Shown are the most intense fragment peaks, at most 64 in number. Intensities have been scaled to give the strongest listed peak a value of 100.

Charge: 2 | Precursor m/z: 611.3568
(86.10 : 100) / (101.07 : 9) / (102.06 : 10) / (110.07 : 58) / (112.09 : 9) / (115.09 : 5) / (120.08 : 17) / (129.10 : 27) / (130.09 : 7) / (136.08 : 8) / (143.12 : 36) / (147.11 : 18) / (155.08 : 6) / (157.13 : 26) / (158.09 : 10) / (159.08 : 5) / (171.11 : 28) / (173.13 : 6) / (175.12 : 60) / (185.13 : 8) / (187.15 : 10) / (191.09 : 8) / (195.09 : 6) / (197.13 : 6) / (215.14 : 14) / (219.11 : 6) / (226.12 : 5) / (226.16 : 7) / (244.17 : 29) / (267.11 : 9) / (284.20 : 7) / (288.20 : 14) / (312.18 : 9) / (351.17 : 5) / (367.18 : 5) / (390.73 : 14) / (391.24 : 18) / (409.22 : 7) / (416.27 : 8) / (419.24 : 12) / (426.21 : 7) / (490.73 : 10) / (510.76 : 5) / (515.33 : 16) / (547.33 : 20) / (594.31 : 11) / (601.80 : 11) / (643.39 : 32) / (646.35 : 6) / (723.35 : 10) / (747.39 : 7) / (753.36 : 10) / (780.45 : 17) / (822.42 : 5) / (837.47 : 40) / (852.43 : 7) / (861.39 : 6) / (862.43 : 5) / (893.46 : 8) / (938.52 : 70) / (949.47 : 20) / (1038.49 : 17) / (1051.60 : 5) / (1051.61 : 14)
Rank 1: GLLTGHQVAAVR - confident, 99%
Modified residues: none
Matched intensity: 57%
Backbone bonds with an ion: 8 of 11
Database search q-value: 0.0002
Protein: D,D-heptose 1,7-bisphosphate phosphatase (gmhB, A0ABY3YW08)
Taxon: Streptomyces rimosus
Residues the ladder does not order: G1-L2, A9-V11
Fragment assignments: [(86.10, "immonium L/I"), (938.52, "y9"), (175.12, "y1"), (110.07, "immonium H"), (837.47, "y8"), (143.12, "a2"), (643.39, "y6"), (171.11, "b2"), (780.45, "y7"), (515.33, "y5"), (390.73, "y7²⁺"), (215.14, "int(LT)"), (419.24, "y8²⁺"), (187.15, "int(LT-CO)"), (158.09, "y1-NH3"), (112.09, "immonium R-NH3"), (101.07, "immonium Q"), (416.27, "y4"), (409.22, "int(LTGH)"), (284.20, "b3"), (197.13, "int(LT-H2O)"), (195.09, "int(GH)"), (1051.60, "y10"), (159.08, "int(TG)")]

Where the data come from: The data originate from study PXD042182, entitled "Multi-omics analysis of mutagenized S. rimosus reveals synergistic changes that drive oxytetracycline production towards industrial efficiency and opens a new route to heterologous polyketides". The sample is from Streptomyces rimosus subsp. rimosus. Sample details: material: cells. Cleavage enzyme: trypsin. Acquisition instrument: Q Exactive HF. Note that fragments of known charge are reported as if singly charged.